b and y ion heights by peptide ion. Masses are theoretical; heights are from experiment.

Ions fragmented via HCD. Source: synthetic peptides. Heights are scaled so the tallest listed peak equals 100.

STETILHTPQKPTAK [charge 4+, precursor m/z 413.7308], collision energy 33
147.11   40 "y1+"
189.09   36 "b2+"
208.63   23 "y4++"
218.15   29 "y2+"
257.16   4 "y7+++"
319.20   21 "y3+"
374.22   8 "y10+++"
385.23   27 "y7++"
411.92   4 "y11+++"
416.25   100 "y4+"
435.76   14 "y8++"
504.29   36 "y9++"
522.29   6 "y14+++"
544.35   23 "y5+"
560.83   30 "y10++"
617.37   13 "y11++"
645.35   2 "b6+"
667.89   14 "y12++"
672.40   8 "y6+"
732.41   3 "y13++"
769.46   72 "y7+"
870.50   32 "y8+"
1007.56   5 "y9+"
1120.65   3 "y10+"

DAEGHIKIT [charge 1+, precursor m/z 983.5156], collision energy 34
187.07   1 "b2+"
233.15   1 "y2+"
316.11   1 "b3+"
361.24   5 "y3+"
373.14   1 "b4+"
474.33   3 "y4+"
510.19   100 "b5+"
611.39   2 "y5+"
623.28   46 "b6+"
668.41   2 "y6+"
751.37   19 "b7+"
797.45   1 "y7+"
864.46   13 "b8+"
868.49   2 "y8+"

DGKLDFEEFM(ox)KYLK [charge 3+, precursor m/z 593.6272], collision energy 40
147.11   100 "y1+"
173.06   6 "b2+"
260.20   44 "y2+"
265.13   11 "b5++"
301.15   23 "b3+"
349.70   4 "y5++"
403.19   8 "b7++"
414.23   51 "b4+"
423.26   44 "y3+"
529.26   57 "b5+"
551.36   35 "y4+"
552.28   8 "y8++"
625.81   7 "y9++"
676.33   45 "b6+"
683.32   5 "y10++"
698.39   23 "y5+"
739.87   6 "y11++"
805.37   17 "b7+"
845.46   16 "y6+"
934.42   14 "b8+"
974.50   10 "y7+"
1081.48   3 "b9+"
1103.54   4 "y8+"

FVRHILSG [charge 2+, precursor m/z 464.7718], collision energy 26
163.07   37 "y2+"
247.14   2 "b2+"
270.66   6 "b4++"
276.16   15 "y3+"
327.20   57 "b5++"
341.70   1 "y6++"
383.74   84 "b6++"
389.24   2 "y4+"
391.24   1 "y7++"
403.25   8 "b3+"
427.26   39 "b7++"
526.30   2 "y5+"
540.30   68 "b4+"
653.39   100 "b5+"
682.40   16 "y6+"
766.47   37 "b6+"
781.47   4 "y7+"

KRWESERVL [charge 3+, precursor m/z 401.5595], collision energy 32
132.10   17 "y1+"
143.11   1 "b2++"
231.17   4 "y2+"
236.14   1 "b3++"
285.20   5 "b2+"
300.67   2 "b4++"
302.18   1 "y5++"
344.18   2 "b5++"
387.27   29 "y3+"
408.70   2 "b6++"
471.28   3 "b3+"
486.75   10 "b7++"
516.31   39 "y4+"
537.79   93 "y8++"
600.33   3 "b4+"
603.35   100 "y5+"
687.36   2 "b5+"
732.39   16 "y6+"
816.40   3 "b6+"
918.47   7 "y7+"

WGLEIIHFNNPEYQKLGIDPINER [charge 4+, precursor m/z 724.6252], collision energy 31
175.12   8 "y1+"
244.11   31 "b2+"
304.16   1 "y2+"
314.67   9 "y5++"
357.19   6 "b3+"
372.19   4 "y6++"
418.20   8 "y3+"
425.23   1 "b7++"
486.23   5 "b4+"
513.78   3 "y9++"
531.29   4 "y4+"
555.79   2 "b9++"
557.96   22 "y14+++"
577.83   10 "y10++"
599.32   4 "b5+"
612.81   3 "b10++"
628.34   100 "y5+"
641.86   3 "y11++"
661.34   1 "b11++"
723.39   18 "y12++"
725.86   2 "b12++"
728.70   17 "y18+++"
743.37   24 "y6+"
766.39   12 "y19+++"
787.91   5 "y13++"
804.09   11 "y20+++"
836.44   28 "y14++"
847.10   12 "y21+++"
849.46   2 "b7+"
856.45   9 "y7+"
884.80   12 "y22+++"
893.46   5 "y15++"
903.80   29 "y23+++"
913.47   51 "y8+"
950.48   8 "y16++"
1024.02   12 "y17++"
1026.56   26 "y9+"
1092.55   11 "y18++"
1110.57   3 "b9+"
1149.09   3 "y19++"
1154.65   7 "y10+"
1224.62   4 "b10+"
1282.71   2 "y11+"

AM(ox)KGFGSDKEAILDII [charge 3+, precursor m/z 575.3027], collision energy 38
132.10   100 "y1+"
219.08   37 "b2+"
245.19   23 "y2+"
276.14   5 "b5++"
347.17   8 "b3+"
404.20   10 "b4+"
469.72   3 "b9++"
534.24   15 "b10++"
551.26   15 "b5+"
569.76   43 "b11++"
608.29   7 "b6+"
626.31   32 "b12++"
682.85   5 "b13++"
695.32   2 "b7+"
740.36   14 "b14++"
810.35   8 "b8+"
938.44   5 "b9+"
1067.48   4 "b10+"
1138.52   9 "b11+"
1251.60   4 "b12+"